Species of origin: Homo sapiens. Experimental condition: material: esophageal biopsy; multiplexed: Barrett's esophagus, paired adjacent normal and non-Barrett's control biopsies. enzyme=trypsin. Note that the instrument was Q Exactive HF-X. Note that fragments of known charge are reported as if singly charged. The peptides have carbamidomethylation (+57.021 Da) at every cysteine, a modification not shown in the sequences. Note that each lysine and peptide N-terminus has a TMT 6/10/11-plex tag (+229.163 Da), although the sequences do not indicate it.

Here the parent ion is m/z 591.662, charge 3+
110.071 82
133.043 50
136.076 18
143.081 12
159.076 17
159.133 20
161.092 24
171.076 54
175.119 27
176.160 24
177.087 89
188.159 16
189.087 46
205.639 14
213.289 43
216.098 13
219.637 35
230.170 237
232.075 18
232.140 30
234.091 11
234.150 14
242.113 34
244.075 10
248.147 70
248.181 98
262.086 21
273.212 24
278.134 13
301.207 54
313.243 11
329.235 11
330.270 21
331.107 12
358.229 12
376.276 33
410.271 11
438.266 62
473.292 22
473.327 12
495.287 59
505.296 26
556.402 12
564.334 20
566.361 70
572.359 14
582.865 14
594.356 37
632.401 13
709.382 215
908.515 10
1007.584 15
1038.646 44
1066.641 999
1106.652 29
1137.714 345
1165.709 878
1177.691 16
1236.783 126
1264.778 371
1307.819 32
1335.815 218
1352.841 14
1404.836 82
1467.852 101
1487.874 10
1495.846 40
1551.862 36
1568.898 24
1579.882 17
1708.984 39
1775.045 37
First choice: AHGVDKVVACTSA (0.99)
Mods: only the fixed ones | Molecular formula: C70[13C]8H131N19[15N]2O23S | Matched intensity: 84% | Bonds covered: 11 of 12 | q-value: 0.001 | Source protein: Flavin reductase (NADPH) (BLVRB, P30043) | Position in protein: 100-112 | Precursor neutral mass: 1771.964 Da | Termini: one end was not made by the enzyme | Residues the ladder does not order: S12-A13
Fragment matches: 110.071 [H immonium], 133.043 [C(cam) immonium], 159.076 [y2-H2O], 161.092 [TS-CO internal], 171.076 [TS-H2O internal], 177.087 [y2], 189.087 [TS internal], 219.637 [b2(2+)], 230.170 [cleaved tag], 232.075 [AC internal], 234.091 [CT-CO internal], 244.075 [CT-H2O internal], 248.147 [b3(2+)], 262.086 [CT internal], 273.212 [a1], 278.134 [y3], 301.207 [b1], 410.271 [a2], 438.266 [b2], 473.292 [DK internal], 495.287 [b3], 556.402 [KVV internal], 566.361 [a4], 572.359 [VDK internal], 594.356 [b4], 709.382 [b5], 1038.646 [a6], 1066.641 [b6], 1137.714 [a7], 1165.709 [b7], 1236.783 [a8], 1264.778 [b8], 1307.819 [a9], 1335.815 [b9], 1467.852 [a10], 1495.846 [b10]